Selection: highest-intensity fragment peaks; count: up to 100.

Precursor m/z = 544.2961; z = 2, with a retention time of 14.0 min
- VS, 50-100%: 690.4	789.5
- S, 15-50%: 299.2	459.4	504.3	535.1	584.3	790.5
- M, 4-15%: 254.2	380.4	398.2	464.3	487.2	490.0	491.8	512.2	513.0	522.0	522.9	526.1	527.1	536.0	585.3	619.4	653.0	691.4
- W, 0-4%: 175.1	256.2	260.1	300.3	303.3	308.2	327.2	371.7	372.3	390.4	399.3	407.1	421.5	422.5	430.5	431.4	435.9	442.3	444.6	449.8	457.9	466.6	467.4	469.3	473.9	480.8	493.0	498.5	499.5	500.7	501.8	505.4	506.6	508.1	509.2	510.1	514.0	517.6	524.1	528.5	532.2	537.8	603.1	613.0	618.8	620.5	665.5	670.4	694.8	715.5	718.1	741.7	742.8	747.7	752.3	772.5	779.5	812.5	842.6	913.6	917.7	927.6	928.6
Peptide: [+57.0215]-LKVADNSGAR (0.80)
Matched peaks: b2 299.2, y4-H2O 372.3, b3-H2O 380.4, b3 398.2, b3 M+1 399.3, y9++ 459.4, b4 469.3, y5-NH3 487.2, y5 504.3, y5 M+1 505.4, precursor-H2O++ 535.1, b5 584.3, b5 M+1 585.3, y6 619.4, y6 M+1 620.5, y7 690.4, y7 M+1 691.4, y8 789.5, y8 M+1 790.5, b8 842.6, y9 917.7

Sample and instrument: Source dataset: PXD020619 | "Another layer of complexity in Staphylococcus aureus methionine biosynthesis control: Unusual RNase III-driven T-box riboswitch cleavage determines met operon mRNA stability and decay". Organism: Staphylococcus aureus subsp. aureus str. Newman. Experimental condition: strain: Newman; material: cells; medium: chemically defined medium without methionine; treatment: methionine addition after methionine deprivation; dose: 10 mM methionine; time: 60 min after methionine addition; method: Orbitrap Elite, label-free. Cleavage enzyme: trypsin. Fragmentation: CID. Fragments were measured at unit resolution, so match them within 0.5 m/z.